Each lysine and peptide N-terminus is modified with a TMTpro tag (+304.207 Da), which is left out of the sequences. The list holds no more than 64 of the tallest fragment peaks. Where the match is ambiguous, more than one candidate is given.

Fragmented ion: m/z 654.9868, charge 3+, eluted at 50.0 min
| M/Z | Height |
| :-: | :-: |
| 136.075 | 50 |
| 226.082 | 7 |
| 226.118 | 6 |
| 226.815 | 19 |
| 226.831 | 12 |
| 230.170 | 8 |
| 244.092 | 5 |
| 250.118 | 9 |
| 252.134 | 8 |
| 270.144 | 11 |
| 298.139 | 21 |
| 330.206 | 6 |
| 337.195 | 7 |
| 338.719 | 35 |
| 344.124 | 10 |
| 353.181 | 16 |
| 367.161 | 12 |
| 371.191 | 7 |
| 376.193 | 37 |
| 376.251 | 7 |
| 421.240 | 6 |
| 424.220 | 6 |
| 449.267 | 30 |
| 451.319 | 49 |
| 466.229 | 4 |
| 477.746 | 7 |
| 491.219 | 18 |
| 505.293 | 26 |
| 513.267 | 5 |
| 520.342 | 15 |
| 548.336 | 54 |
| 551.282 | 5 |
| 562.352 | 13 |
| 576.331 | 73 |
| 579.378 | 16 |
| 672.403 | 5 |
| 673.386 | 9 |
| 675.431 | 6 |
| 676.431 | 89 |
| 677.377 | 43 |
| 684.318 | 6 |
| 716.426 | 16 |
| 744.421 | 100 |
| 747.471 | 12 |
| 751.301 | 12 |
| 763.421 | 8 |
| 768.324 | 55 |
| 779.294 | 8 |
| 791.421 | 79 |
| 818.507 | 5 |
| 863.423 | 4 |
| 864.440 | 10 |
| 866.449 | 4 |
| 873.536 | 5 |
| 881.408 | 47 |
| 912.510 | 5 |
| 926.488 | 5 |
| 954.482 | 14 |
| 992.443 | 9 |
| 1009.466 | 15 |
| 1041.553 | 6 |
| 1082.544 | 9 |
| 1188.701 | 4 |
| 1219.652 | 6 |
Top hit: SGVENYQINYDSNR (prob. 99%)
Mods: only the fixed ones
Calculated mass: 1961.9404 Da
Matched intensity: 42%
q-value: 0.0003
Species: Bdellovibrio bacteriovorus
Order not fixed by the main ion series: S1-G2, N9-Y10, S12-R14
Assignments:
376.193  y3 +SNR
491.219  y4 +D
768.324  y6 +NY
881.408  y7 +I
1009.466  y8 +Q
449.267  b2 +SG
548.336  b3 +V
677.377  b4 +E
791.421  b5 +N
954.482  b6 +Y
1082.544  b7 +Q
751.301  y6-NH3
992.443  y8-NH3
520.342  a3
763.421  a5
926.488  a6
226.082  internal-EN-H2O
244.092  internal-EN
136.075  Y immonium

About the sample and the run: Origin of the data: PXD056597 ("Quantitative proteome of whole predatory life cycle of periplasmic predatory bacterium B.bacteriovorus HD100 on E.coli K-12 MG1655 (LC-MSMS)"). Sampled organism(s): Bdellovibrio bacteriovorus HD100. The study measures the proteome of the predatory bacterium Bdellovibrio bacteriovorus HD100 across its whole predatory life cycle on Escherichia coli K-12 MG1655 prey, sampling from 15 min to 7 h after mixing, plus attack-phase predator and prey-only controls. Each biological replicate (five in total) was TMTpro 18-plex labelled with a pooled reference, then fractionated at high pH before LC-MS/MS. Recorded for this sample: strain: HD100 and K-12 MG1655; material: cell pellet; genotype: wild type; medium: Ca/HEPES buffer. enzyme=trypsin. Source instrument: Orbitrap Fusion Lumos.